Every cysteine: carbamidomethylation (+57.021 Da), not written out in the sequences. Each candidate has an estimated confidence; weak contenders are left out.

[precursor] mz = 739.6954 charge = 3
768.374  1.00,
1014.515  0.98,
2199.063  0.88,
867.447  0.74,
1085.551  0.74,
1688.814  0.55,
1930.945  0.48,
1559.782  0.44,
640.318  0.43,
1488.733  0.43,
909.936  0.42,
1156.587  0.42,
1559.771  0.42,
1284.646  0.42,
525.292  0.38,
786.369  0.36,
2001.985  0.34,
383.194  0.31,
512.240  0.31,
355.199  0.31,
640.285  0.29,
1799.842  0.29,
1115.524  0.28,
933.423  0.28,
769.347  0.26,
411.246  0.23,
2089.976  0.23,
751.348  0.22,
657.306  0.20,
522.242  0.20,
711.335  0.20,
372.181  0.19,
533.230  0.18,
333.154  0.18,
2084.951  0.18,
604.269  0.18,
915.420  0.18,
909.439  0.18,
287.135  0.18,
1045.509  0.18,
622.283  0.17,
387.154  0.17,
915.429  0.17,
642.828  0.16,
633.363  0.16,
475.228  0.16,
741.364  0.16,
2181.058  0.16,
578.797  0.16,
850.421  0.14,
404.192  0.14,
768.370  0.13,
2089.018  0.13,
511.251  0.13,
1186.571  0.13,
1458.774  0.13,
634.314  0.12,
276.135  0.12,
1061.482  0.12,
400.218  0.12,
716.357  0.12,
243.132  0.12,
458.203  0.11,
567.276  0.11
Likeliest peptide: QSALEEAGFQAAFVQDNHVR
P(correct): 0.99
Calculated monoisotopic mass: 2216.0610 Da | Mass error: +1.5 ppm | Intensity explained: 70% | Cleavages seen: 17 of 19 | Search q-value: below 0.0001 | Source protein: dTDP-4-dehydrorhamnose 3,5-epimerase (CCNA_03748, A0A0H3CD10) | Precursor neutral mass: 2216.064 Da
Peak assignments: {"LE internal": 243.132, "FQ internal": 276.135, "b3": 287.135, "GFQ internal": 333.154, "b4-NH3": 383.194, "EEAG internal": 387.154, "b4": 400.218, "AGFQ internal": 404.192, "y3": 411.246, "b5-H2O": 511.251, "b5-NH3": 512.240, "y4": 525.292, "y10++": 578.797, "y11-NH3++": 634.314, "b6-H2O": 640.285, "y5": 640.318, "y11++": 642.828, "b7-H2O": 711.335, "y12++": 716.357, "y6-NH3": 751.348, "y6": 768.374, "b8-NH3": 769.347, "b8": 786.369, "y7-NH3": 850.421, "y7": 867.447, "y16++": 909.439, "b9-H2O": 915.420, "b9": 933.423, "y8": 1014.515, "b10": 1061.482, "y9": 1085.551, "y10": 1156.587, "y11": 1284.646, "y13": 1488.733, "y14": 1559.771, "y15": 1688.814, "y16-H2O": 1799.842, "y17": 1930.945, "y18": 2001.985, "y19": 2089.018}

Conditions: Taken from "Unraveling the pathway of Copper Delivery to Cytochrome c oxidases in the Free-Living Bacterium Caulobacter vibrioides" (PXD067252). The sample was prepared from Caulobacter vibrioides NA1000. Conditions of this sample: strain: NA1000; material: whole cells. The proteins underwent trypsin digestion. Measured on timsTOF Pro.